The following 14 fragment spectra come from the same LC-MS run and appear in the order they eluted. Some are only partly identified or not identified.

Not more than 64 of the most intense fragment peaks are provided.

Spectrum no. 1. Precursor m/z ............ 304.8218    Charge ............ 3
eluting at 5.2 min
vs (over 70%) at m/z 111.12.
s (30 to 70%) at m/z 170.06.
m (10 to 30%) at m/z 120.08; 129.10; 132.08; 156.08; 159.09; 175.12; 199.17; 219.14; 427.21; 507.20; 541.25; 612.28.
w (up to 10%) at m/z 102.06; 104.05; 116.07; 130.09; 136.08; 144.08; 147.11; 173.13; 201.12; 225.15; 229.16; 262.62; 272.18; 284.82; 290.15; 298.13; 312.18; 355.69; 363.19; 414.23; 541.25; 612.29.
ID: WLANHDR via the M+1 peak
Reliability: 99%
Calculated monoisotopic mass: 910.4409 Da
Bond coverage: 6 of 6
Residues whose order the peaks leave open: none
Ions assigned:
m/z 159.09: immonium W
m/z 175.12: y1
m/z 262.62: y4-NH3²⁺
m/z 272.18: a2
m/z 290.15: y2
m/z 298.13: y5-NH3²⁺
m/z 363.19: y6²⁺
m/z 427.21: y3
m/z 541.25: y4
m/z 612.28: y5

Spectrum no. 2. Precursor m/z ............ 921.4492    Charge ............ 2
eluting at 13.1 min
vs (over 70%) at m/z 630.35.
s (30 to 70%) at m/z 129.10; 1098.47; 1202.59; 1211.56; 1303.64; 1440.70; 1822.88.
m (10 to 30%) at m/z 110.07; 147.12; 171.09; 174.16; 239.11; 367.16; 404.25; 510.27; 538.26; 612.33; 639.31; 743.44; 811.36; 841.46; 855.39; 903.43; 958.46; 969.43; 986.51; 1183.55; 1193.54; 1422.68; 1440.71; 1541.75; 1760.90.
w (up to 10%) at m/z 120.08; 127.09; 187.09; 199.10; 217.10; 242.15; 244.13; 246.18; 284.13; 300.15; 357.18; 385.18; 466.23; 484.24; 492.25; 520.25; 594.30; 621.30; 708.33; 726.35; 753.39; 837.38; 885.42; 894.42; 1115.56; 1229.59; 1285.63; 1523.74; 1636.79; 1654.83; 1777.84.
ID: ADLTHTSENEIPEGTVK via the M+1 peak
Reliability: 99%
Calculated monoisotopic mass: 1839.8850 Da
Bond coverage: 12 of 16
Residues whose order the peaks leave open: A1-D2, P12-E13, G14-T15, V16-K17
Ions assigned:
m/z 110.07: immonium H
m/z 239.11: internal TH
m/z 246.18: y2
m/z 284.13: internal PEG
m/z 357.18: internal NEI
m/z 404.25: y4
m/z 484.24: internal PEGTV
m/z 510.27: a5
m/z 520.25: b5-H2O
m/z 538.26: b5
m/z 612.33: y6-H2O
m/z 621.30: b6-H2O
m/z 630.35: y6
m/z 639.31: b6
m/z 708.33: b7-H2O
m/z 726.35: b7
m/z 743.44: y7
m/z 837.38: b8-H2O
m/z 855.39: b8
m/z 969.43: b9
m/z 986.51: y9
m/z 1098.47: b10
m/z 1115.56: y10
m/z 1193.54: b11-H2O
m/z 1202.59: y11
m/z 1211.56: b11
m/z 1285.63: y12-H2O
m/z 1303.64: y12
m/z 1422.68: y13-H2O
m/z 1440.70: y13
m/z 1523.74: y14-H2O
m/z 1541.75: y14
m/z 1654.83: y15

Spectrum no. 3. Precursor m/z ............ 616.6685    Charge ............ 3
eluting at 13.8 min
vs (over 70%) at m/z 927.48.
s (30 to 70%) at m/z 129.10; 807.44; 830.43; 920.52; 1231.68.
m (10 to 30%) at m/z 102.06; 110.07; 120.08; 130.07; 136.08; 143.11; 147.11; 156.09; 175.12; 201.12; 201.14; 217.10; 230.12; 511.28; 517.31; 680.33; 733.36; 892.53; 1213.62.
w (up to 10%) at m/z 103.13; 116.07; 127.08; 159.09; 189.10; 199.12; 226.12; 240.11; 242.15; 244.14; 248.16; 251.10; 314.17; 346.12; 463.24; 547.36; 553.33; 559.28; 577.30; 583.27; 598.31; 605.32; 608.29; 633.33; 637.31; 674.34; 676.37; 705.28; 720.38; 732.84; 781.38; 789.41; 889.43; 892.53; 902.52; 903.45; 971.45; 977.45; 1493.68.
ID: KLEHELGIPPQEVETK via the M+1 peak
Reliability: 90%
Calculated monoisotopic mass: 1845.9836 Da
Bond coverage: 5 of 15
Residues whose order the peaks leave open: K1-G7, P10-Q11, E12-E14, T15-K16
Ions assigned:
m/z 102.06: immonium E
m/z 110.07: immonium H
m/z 116.07: y2-NH3²⁺
m/z 248.16: y2
m/z 583.27: internal PQEVE
m/z 605.32: y5
m/z 680.33: internal PPQEVE
m/z 807.44: b7
m/z 830.43: y7
m/z 892.53: a8
m/z 902.52: b8-H2O
m/z 920.52: b8
m/z 927.48: y8

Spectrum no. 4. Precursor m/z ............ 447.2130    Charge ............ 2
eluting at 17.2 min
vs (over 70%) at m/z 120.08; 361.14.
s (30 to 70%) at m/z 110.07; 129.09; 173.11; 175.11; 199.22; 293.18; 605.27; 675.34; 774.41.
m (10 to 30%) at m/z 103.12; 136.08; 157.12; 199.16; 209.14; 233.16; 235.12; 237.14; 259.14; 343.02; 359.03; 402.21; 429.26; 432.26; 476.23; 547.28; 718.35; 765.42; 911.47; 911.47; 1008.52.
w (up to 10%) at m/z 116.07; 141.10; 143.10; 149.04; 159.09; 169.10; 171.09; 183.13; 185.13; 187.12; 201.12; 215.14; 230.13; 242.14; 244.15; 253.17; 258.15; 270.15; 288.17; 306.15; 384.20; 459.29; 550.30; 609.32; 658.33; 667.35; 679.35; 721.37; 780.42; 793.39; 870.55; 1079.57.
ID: SSLEDWR via the M+1 peak
Reliability: 55%
Next best: another sequence or form - 45%
Ions assigned:
m/z 270.15: b3-H2O
m/z 476.23: y3
m/z 605.27: y4
m/z 718.35: y5

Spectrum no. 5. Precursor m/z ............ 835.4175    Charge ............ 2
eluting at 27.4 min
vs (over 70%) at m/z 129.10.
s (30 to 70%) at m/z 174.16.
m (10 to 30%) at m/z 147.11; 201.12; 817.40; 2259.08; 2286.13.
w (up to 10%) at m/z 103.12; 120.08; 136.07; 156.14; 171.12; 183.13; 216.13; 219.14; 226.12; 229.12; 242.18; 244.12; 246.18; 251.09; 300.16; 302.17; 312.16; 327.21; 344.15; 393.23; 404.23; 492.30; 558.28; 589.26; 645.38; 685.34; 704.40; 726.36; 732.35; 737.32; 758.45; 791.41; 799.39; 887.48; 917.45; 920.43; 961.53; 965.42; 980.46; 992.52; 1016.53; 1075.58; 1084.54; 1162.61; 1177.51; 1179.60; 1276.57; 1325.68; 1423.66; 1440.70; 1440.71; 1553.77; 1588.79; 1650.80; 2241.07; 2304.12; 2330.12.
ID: DIDYSNKEPDVFVK via the M+1 peak
Reliability: 90%
Calculated monoisotopic mass: 1667.8043 Da
Bond coverage: 10 of 13
Residues whose order the peaks leave open: K7-E8, P9-D10, V13-K14
Ions assigned:
m/z 120.08: immonium F
m/z 129.10: y1-H2O
m/z 136.07: immonium Y
m/z 201.12: a2
m/z 229.12: b2
m/z 246.18: y2
m/z 312.16: internal PDV
m/z 344.15: b3
m/z 589.26: b10²⁺
m/z 704.40: y6
m/z 961.53: y8
m/z 965.42: b8
m/z 1075.58: y9
m/z 1162.61: y10
m/z 1177.51: b10
m/z 1276.57: b11
m/z 1325.68: y11
m/z 1423.66: b12
m/z 1440.70: y12
m/z 1553.77: y13

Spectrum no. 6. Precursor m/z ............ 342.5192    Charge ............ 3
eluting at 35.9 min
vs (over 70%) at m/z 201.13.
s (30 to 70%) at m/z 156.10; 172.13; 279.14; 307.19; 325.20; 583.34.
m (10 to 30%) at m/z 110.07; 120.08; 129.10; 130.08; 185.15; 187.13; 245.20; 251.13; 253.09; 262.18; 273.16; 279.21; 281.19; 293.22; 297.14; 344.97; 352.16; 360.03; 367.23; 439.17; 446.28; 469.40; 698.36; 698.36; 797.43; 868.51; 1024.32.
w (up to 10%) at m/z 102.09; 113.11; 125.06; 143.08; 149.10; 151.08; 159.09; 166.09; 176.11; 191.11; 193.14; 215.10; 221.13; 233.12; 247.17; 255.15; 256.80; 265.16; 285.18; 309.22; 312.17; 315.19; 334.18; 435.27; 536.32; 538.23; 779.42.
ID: DLVDHWIK
Reliability: 35%
Next best: KNNMTFIR via the M+2 peak - 30%; another sequence or form - 35%
Ions assigned under the best match:
m/z 110.07: immonium H
m/z 159.09: immonium W
m/z 201.13: a2
m/z 352.16: internal VDH
m/z 439.17: internal DHW
m/z 446.28: y3
m/z 583.34: y4
m/z 698.36: y5
m/z 779.42: y6-H2O
m/z 797.43: y6

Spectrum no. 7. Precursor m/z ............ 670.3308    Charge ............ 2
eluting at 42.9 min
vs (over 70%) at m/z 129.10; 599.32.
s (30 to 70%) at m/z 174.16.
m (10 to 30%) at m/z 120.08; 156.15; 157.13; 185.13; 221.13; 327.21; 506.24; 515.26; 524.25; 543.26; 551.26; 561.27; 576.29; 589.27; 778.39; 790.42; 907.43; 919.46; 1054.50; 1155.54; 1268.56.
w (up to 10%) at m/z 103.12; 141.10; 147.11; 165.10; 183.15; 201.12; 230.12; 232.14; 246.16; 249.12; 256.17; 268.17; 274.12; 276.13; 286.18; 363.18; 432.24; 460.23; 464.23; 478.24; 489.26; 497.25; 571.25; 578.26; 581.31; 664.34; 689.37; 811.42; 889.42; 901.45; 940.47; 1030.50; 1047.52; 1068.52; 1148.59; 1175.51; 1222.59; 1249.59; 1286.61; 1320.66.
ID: GSFQETLSGWAR via the M+1 peak
Reliability: 99%
Calculated monoisotopic mass: 1337.6364 Da
Bond coverage: 8 of 11
Residues whose order the peaks leave open: G1-F3, A11-R12
Ions assigned:
m/z 120.08: immonium F
m/z 246.16: y2
m/z 274.12: b3-H2O
m/z 432.24: y3
m/z 460.23: y8²⁺
m/z 489.26: y4
m/z 515.26: y9-H2O²⁺
m/z 576.29: y5
m/z 689.37: y6
m/z 790.42: y7
m/z 901.45: y8-H2O
m/z 919.46: y8
m/z 1030.50: y9-NH3
m/z 1047.52: y9
Likely interfering peptide: ALTFENISTMGR (2+, m/z 670.34): b2 185.13, y2 232.14, b3 286.18, y3 363.18, y4 464.23, y5 551.26, y6 664.34, y7 778.39, y8 907.43, y9 1054.50, y10 1155.54

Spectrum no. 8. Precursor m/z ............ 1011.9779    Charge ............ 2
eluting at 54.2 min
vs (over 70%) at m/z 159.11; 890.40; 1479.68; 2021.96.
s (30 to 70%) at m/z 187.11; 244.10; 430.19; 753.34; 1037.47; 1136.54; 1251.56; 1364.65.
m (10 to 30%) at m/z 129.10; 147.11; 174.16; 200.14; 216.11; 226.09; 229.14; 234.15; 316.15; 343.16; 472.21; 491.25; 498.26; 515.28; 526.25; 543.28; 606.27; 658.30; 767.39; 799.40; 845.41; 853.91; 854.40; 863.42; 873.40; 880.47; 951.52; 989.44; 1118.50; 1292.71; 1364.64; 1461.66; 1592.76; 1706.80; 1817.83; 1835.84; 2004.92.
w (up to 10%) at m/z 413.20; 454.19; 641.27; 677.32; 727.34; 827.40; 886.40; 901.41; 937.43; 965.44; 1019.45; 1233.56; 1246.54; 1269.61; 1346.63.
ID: SVENIDLDVFHFDEQSK via the M+1 peak
Reliability: 99%
Calculated monoisotopic mass: 2020.9378 Da
Bond coverage: 13 of 16
Residues whose order the peaks leave open: S1-V2, E14-Q15, S16-K17
Ions assigned:
m/z 159.11: a2
m/z 187.11: b2
m/z 234.15: y2
m/z 316.15: b3
m/z 343.16: internal VEN
m/z 430.19: b4
m/z 491.25: y4
m/z 515.28: a5
m/z 526.25: b5-NH3
m/z 543.28: b5
m/z 606.27: y5
m/z 641.27: b6-NH3
m/z 753.34: y6
m/z 853.91: y14²⁺
m/z 854.40: y14²⁺+i
m/z 890.40: y7
m/z 1037.47: y8
m/z 1136.54: y9
m/z 1233.56: y10-H2O
m/z 1251.56: y10
m/z 1269.61: b11
m/z 1346.63: y11-H2O
m/z 1364.65: y11
m/z 1461.66: y12-H2O
m/z 1479.68: y12
m/z 1592.76: y13
m/z 1706.80: y14
m/z 1817.83: y15-H2O
m/z 1835.84: y15

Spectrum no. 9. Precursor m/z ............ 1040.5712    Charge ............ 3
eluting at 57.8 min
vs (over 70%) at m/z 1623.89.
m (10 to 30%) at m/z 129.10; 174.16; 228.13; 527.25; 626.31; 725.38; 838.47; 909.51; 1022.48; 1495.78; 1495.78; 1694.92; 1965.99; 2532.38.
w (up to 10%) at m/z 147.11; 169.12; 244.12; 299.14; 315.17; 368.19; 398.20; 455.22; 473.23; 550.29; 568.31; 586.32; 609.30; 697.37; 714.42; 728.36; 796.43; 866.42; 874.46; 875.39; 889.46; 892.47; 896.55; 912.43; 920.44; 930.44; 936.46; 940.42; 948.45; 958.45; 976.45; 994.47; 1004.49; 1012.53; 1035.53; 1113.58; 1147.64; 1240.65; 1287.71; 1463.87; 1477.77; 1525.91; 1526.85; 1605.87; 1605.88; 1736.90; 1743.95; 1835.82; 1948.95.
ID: LNSASIPSNVEVVIAPPAAYLDHAVSLNKK via the M+2 peak
Reliability: 90%
Calculated monoisotopic mass: 3116.6870 Da
Bond coverage: 7 of 29
Residues whose order the peaks leave open: L1-S3, A4-S5, P7-I14, P16-A19, Y20-K29
Ions assigned:
m/z 129.10: y1-H2O
m/z 147.11: y1
m/z 299.14: internal PSN
m/z 315.17: b3
m/z 368.19: b4-H2O
m/z 398.20: internal PSNV
m/z 455.22: b5-H2O
m/z 473.23: b5
m/z 527.25: internal PSNVE
m/z 568.31: b6-H2O
m/z 586.32: b6
m/z 626.31: internal PSNVEV
m/z 1287.71: y11
m/z 1605.88: y15-H2O
m/z 1623.89: y15
m/z 1694.92: y16
m/z 2532.38: y24

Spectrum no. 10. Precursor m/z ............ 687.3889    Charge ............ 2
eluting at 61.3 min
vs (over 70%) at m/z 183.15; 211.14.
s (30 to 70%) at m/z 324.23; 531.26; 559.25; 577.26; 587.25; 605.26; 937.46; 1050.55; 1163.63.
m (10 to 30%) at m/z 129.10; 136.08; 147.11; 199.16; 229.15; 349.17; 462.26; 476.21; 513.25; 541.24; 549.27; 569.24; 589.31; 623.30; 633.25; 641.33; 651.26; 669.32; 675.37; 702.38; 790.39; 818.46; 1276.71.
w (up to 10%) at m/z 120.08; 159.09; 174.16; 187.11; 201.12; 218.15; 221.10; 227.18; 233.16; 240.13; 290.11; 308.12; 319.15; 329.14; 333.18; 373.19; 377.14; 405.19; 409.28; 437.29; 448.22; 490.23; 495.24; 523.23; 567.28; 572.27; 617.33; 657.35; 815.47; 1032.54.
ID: PLILFDNVISDK
Reliability: 99%
Calculated monoisotopic mass: 1372.7602 Da
Mass error: +2.2 ppm
Bond coverage: 9 of 11
Residues whose order the peaks leave open: N7-V8, S10-D11
Ions assigned:
m/z 120.08: immonium F
m/z 147.11: y1
m/z 183.15: a2
m/z 201.12: internal IS
m/z 211.14: b2
m/z 227.18: internal LI
m/z 324.23: b3
m/z 329.14: internal DNV
m/z 349.17: y3
m/z 462.26: y4
m/z 476.21: internal FDNV
m/z 490.23: internal LFDN
m/z 657.35: y6-H2O
m/z 675.37: y6
m/z 790.39: y7
m/z 937.46: y8
m/z 1032.54: y9-H2O
m/z 1050.55: y9
m/z 1163.63: y10
m/z 1276.71: y11

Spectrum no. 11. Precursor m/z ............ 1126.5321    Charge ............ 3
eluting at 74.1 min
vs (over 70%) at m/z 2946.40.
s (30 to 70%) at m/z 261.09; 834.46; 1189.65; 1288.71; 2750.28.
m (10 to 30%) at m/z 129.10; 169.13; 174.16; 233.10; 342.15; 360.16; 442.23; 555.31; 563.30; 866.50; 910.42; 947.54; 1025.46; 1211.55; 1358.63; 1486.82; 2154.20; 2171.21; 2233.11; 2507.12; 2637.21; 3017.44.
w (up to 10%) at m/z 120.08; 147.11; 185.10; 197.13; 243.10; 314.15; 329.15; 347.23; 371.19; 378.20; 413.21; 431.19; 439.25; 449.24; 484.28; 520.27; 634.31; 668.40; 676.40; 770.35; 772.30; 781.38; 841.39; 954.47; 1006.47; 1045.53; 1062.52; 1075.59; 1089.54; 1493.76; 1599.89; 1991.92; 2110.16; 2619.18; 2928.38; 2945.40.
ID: EMVAPVLESEDALYDKIDFSVDEFNAASGSK via the M+1 peak
Reliability: 99%
Calculated monoisotopic mass: 3375.5704 Da
Bond coverage: 15 of 30
Residues whose order the peaks leave open: E1-M2, P5-V6, E8-D18, S20-V21, S28-S30
Ions assigned:
m/z 120.08: immonium F
m/z 129.10: y1-H2O
m/z 147.11: y1
m/z 197.13: internal PV
m/z 233.10: a2
m/z 261.09: b2
m/z 342.15: b3-H2O
m/z 360.16: b3
m/z 378.20: y4
m/z 431.19: b4
m/z 439.25: internal PVLE
m/z 449.24: y5
m/z 520.27: y6
m/z 634.31: y7
m/z 781.38: y8
m/z 910.42: y9
m/z 1025.46: y10
m/z 1211.55: y12
m/z 1358.63: y13
m/z 2619.18: y24-H2O
m/z 2637.21: y24
m/z 2750.28: y25
m/z 2928.38: b26
m/z 2946.40: y27
m/z 3017.44: y28

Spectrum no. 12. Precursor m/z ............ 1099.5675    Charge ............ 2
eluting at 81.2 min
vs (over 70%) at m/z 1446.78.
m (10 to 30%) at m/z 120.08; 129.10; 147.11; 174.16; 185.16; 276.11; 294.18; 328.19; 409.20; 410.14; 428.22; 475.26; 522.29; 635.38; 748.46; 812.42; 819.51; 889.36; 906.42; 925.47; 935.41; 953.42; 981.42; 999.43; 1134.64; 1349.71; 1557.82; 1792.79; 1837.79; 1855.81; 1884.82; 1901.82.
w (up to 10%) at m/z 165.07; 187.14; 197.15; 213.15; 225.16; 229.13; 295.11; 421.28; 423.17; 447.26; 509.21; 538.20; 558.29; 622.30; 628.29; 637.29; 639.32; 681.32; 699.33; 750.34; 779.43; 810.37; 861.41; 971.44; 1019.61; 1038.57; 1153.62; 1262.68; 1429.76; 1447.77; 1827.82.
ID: VIDFM[Oxidation]QPSQDSLALLIDFK via the M+2 peak
Reliability: 99%
Calculated monoisotopic mass: 2195.1184 Da
Bond coverage: 14 of 18
Residues whose order the peaks leave open: V1-D3, S11-L12, I16-D17
Ions assigned:
m/z 129.10: y1-H2O
m/z 147.11: y1
m/z 294.18: y2
m/z 328.19: b3
m/z 423.17: internal FM[Oxidation]Q
m/z 447.26: a4
m/z 475.26: b4
m/z 522.29: y4
m/z 538.20: internal DFM[Oxidation]Q
m/z 558.29: b5-CH4SO
m/z 622.30: b5
m/z 628.29: internal PSQDSL
m/z 635.38: y5
m/z 748.46: y6
m/z 750.34: b6
m/z 779.43: y14-NH3²⁺
m/z 819.51: y7
m/z 1019.61: y9
m/z 1134.64: y10
m/z 1262.68: y11
m/z 1349.71: y12
m/z 1429.76: y13-NH3
m/z 1446.78: y13
m/z 1557.82: y14-NH3

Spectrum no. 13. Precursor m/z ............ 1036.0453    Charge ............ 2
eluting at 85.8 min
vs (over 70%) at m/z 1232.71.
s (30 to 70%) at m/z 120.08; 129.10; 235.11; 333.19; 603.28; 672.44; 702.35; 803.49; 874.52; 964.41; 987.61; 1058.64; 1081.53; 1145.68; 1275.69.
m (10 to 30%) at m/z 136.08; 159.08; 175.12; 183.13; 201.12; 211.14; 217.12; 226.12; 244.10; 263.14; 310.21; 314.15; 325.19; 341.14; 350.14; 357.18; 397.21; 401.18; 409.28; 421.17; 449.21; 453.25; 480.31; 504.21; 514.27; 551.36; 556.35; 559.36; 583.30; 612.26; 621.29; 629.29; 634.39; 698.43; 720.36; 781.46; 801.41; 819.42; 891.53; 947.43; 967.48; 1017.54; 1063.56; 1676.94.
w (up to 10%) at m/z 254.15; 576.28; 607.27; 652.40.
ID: VYADATVVFPLVVAATFASE via the M+1 peak
Reliability: 80%
Next best: another sequence or form - 20%
Ions assigned:
m/z 120.08: immonium F
m/z 136.08: immonium Y
m/z 263.14: b2
m/z 310.21: internal PLV
m/z 350.14: internal YAD
m/z 409.28: internal PLVV
m/z 421.17: internal YADA
m/z 449.21: b4
m/z 551.36: internal PLVVAA
m/z 603.28: b6-H2O
m/z 607.27: y6-H2O
m/z 621.29: b6
m/z 702.35: b7-H2O
m/z 720.36: b7
m/z 801.41: b8-H2O
m/z 819.42: b8
m/z 1063.56: b10
m/z 1275.69: b12

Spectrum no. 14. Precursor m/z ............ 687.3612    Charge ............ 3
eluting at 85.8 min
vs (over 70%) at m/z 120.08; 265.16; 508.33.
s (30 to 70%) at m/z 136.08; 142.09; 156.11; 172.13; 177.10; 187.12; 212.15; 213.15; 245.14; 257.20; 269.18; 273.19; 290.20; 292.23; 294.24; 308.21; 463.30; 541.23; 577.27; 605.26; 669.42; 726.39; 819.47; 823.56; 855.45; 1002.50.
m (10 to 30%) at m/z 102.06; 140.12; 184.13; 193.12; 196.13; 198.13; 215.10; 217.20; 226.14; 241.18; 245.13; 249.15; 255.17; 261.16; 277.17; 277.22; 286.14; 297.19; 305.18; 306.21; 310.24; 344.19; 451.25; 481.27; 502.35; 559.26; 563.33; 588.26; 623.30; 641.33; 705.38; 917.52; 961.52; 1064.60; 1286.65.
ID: DVALQFVGNLFEYFLQR via the M+1 peak
Reliability: 90%
Calculated monoisotopic mass: 2058.0575 Da
Bond coverage: 7 of 16
Residues whose order the peaks leave open: D1-V2, L4-V7, G8-L10, F14-R17
Ions assigned:
m/z 120.08: immonium F
m/z 136.08: immonium Y
m/z 215.10: b2
m/z 286.14: b3
m/z 563.33: y4
m/z 726.39: y5
m/z 855.45: y6
m/z 1002.50: y7
m/z 1286.65: y10

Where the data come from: The proteins underwent trypsin digestion.